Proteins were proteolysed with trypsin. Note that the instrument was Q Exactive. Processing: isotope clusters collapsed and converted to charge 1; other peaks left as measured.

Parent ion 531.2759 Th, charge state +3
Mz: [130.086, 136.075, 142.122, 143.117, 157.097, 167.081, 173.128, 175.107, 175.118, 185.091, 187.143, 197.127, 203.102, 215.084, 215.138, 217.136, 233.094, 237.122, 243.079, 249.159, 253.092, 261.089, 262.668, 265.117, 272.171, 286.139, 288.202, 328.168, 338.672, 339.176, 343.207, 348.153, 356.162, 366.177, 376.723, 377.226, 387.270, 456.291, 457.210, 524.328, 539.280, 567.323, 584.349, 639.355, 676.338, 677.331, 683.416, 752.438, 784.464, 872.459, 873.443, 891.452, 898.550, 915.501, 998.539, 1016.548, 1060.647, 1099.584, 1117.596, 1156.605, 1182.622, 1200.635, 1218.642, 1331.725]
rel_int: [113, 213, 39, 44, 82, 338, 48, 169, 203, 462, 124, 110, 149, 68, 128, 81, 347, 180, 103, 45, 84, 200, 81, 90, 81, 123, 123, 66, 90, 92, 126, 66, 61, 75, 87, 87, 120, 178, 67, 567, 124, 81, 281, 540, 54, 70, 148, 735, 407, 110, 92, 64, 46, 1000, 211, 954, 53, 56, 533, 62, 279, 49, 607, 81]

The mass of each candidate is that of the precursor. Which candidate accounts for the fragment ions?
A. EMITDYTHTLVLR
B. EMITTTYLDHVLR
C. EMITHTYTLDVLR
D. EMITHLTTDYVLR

B fits best. How many b and y ions does each candidate match? 7 for A, 14 for B, 7 for C and 7 for D.

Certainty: 99%
Labelled peaks:
  136.075 immonium Y
  175.107 int TT-CO
  175.118 y1
  185.091 int TT-H2O
  187.143 int IT-CO
  197.127 int IT-H2O
  203.102 int TT
  215.138 int IT
  233.094 a2
  237.122 int TY-CO
  243.079 b2-H2O
  253.092 int DH
  261.089 b2
  262.668 y4²⁺
  265.117 int TY
  288.202 y2
  356.162 b3-H2O
  366.177 int LDH
  376.723 y6²⁺
  387.270 y3
  457.210 b4-H2O
  524.328 y4
  639.355 y5
  752.438 y6
  915.501 y7
  998.539 y8-H2O
  1016.548 y8
  1099.584 y9-H2O
  1117.596 y9
  1200.635 y10-H2O
  1218.642 y10
  1331.725 y11